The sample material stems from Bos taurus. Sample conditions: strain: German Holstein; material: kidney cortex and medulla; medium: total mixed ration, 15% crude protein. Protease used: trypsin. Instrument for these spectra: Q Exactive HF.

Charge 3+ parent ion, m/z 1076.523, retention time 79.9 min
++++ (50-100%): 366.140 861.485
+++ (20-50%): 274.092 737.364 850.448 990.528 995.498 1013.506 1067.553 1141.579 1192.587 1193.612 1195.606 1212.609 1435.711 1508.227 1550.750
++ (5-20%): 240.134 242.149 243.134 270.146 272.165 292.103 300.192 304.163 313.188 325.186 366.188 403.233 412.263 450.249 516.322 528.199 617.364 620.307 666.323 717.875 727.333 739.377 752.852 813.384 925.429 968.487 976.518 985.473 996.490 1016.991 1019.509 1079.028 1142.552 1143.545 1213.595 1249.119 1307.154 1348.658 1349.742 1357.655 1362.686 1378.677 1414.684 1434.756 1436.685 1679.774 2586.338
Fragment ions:
m/z 272.165: internal LAS
m/z 300.192: b3
m/z 313.188: internal LAQ
m/z 450.249: y3
m/z 666.323: y5
m/z 737.364: y6
m/z 850.448: y7
m/z 995.498: y8-H2O
m/z 996.490: y8-NH3
m/z 1013.506: y8
m/z 1141.579: y9
m/z 1212.609: y10
m/z 1249.119: y22²⁺
m/z 1348.658: y24-NH3²⁺
m/z 1508.227: y27²⁺
Leading candidate: VLSTNTDNNIGGTHFTETLAQYLASEFQR
Probability: 0.90
Lower-ranked matches: none close
Cleavages seen: 10 of 28; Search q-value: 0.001; Protein match: Heat shock 70 kDa protein 14 (HSPA14, Q2YDD0); Species: Bos taurus